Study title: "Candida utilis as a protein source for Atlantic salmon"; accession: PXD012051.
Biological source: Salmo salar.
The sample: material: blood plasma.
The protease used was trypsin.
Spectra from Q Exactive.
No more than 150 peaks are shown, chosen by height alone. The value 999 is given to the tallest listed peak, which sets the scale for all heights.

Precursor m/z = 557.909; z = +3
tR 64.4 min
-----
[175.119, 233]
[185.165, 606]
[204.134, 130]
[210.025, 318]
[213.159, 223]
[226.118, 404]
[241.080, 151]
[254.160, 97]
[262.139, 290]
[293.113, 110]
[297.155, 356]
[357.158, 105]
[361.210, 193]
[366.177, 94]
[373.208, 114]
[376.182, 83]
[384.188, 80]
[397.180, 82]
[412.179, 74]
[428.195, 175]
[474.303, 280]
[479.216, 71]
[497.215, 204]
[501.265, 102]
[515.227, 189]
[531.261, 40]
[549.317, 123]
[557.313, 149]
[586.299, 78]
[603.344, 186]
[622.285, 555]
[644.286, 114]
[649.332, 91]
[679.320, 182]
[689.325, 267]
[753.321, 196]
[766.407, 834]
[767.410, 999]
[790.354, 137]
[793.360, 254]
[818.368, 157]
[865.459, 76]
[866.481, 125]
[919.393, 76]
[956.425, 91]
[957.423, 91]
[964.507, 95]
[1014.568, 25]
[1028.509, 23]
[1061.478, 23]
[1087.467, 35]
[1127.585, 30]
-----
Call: MPQASFQEMGGM[Oxidation]VDK
How sure: 0.95
Not ruled out: none
Modified residues: oxidation on M12; Calculated mass: 1670.7102 Da; Intensity explained: 33%; Cleavages seen: 8 of 14; Neutral mass: 1670.705 Da
Labelled peaks:
- 262.14: y2
- 297.16: internal PQA
- 357.16: b3
- 361.21: y3
- 384.19: internal PQAS
- 428.20: b4
- 497.22: b5-18
- 501.27: y5-64
- 515.23: b5
- 622.29: y6
- 644.29: b6-18
- 689.33: y7-64
- 753.32: y7
- 790.35: b7
- 818.37: y8-64
- 919.39: b8